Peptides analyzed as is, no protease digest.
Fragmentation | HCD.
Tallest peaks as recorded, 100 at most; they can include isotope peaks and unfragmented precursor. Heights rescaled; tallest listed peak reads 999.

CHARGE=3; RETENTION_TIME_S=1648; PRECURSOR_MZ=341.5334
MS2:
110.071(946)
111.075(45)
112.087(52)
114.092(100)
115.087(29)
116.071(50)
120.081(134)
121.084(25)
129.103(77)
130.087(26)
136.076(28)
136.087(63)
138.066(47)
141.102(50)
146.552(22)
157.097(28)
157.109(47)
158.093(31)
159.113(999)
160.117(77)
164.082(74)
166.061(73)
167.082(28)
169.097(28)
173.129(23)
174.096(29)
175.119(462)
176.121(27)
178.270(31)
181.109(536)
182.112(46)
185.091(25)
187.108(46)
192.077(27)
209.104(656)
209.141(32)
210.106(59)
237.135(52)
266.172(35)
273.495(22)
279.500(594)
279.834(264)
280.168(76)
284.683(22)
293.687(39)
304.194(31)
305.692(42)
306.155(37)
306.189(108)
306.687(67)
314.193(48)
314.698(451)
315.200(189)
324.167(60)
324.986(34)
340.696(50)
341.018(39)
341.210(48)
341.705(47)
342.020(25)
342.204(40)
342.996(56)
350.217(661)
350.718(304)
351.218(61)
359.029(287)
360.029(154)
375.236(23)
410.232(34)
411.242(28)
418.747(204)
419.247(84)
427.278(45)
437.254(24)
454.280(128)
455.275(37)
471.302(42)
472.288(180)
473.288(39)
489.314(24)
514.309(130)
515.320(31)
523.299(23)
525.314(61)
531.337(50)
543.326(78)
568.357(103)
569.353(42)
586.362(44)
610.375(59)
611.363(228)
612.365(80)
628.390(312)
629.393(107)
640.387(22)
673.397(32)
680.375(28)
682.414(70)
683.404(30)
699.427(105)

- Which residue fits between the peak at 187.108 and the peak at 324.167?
  A difference of 137.059 is observed; it matches histidine (H), residue mass 137.059.

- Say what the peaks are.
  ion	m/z
y1	175.12
y4	531.34
y4++	266.17
y5	628.39
y5++	314.70
y6	699.43
y6++	350.22
y7++	418.75
y7+++	279.50
b2	187.11
b3	324.17
y1-H2O	157.11
y1-NH3	158.09
y2-NH3	314.19
y3-NH3	427.28
y4-NH3	514.31
y5-H2O	610.38
y5-NH3	611.36
y5-H2O++	305.69
y5-NH3++	306.19
y7-NH3++	410.23
b2-H2O	169.10
b3-H2O	306.16
a2	159.11
internal PS-CO	157.10
internal PS-H2O	167.08
internal HA-CO	181.11
internal PS	185.09
internal HA	209.10
internal VH-CO	209.14
internal VH	237.14
internal PSLR	454.28
immonium H	110.07
immonium R-NH3	112.09
immonium H 13C	111.08
a2 13C	160.12
y1 13C	176.12
internal HA-CO 13C	182.11
internal HA 13C	210.11
y7+++ 13C	279.83
y7+++ 13C2	280.17
y5++ 13C	315.20
y6++ 13C	350.72
y6++ 13C2	351.22
y7++ 13C	419.25
y5-NH3 13C	612.37
y5 13C	629.39

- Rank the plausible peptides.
  * SVHAPSLRR | very strong